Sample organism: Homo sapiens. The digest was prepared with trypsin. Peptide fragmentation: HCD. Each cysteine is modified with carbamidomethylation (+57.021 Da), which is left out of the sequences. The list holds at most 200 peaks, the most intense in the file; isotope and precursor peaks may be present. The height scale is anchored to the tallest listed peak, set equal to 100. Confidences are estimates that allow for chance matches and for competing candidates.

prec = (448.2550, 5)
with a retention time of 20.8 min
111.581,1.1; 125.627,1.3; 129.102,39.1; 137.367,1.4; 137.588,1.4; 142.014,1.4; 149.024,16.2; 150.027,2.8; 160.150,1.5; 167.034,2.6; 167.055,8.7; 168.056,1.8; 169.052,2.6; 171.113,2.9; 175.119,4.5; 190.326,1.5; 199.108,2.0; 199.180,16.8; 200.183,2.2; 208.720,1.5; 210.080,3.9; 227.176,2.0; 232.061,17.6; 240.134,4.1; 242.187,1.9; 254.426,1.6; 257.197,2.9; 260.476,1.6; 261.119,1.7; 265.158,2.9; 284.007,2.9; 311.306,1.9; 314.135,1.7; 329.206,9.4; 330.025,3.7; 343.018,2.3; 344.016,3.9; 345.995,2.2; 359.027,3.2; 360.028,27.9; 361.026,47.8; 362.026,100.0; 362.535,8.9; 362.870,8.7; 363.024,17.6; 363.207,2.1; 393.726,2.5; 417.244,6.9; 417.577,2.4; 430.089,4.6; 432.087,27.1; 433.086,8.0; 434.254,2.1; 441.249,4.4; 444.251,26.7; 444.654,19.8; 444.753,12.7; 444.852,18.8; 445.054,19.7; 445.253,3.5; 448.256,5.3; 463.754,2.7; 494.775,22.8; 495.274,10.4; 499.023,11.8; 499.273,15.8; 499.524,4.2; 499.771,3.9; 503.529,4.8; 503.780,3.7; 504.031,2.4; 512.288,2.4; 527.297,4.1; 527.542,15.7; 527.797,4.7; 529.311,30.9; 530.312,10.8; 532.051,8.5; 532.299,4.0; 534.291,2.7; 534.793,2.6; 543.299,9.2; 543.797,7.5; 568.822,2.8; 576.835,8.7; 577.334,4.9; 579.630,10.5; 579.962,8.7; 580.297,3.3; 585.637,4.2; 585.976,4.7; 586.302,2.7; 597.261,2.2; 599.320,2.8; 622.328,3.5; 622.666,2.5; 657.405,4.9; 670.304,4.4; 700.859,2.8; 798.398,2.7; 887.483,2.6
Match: LLKKPEKGEEPTTEKPKER [0.99]
Formula: C98H169N27O32
Mass error: -1.8 ppm
Share of listed intensity explained: 38%
Species: Homo sapiens
Neutral mass: 2236.239 Da
Fragment assignments: 175.119 y1, 199.180 a2, 200.183 a2 13C, 227.176 b2, 242.187 b4(2+), 265.158 y4(2+), 329.206 y5(2+), 362.535 y9(3+), 362.870 y9(3+) 13C, 363.207 y9(3+) 13C2, 393.726 y6(2+), 417.244 b11(3+), 417.577 b11(3+) 13C, 444.251 y7(2+), 444.654 parent-H2O(5+), 444.753 y7(2+) 13C, 444.852 parent-NH3(5+), 445.054 parent-NH3(5+) 13C, 445.253 parent-NH3(5+) 13C2, 448.256 parent(5+), 494.775 y8(2+), 495.274 y8(2+) 13C, 512.288 y4-NH3, 529.311 y4, 530.312 y4 13C, 534.291 y9-H2O(2+), 534.793 y9-H2O(2+) 13C, 543.299 y9(2+), 543.797 y9(2+) 13C, 576.835 b10(2+), 577.334 b10(2+) 13C, 585.637 y15(3+), 585.976 y15(3+) 13C, 657.405 y5, 670.304 int PEKGEE, 700.859 y12(2+)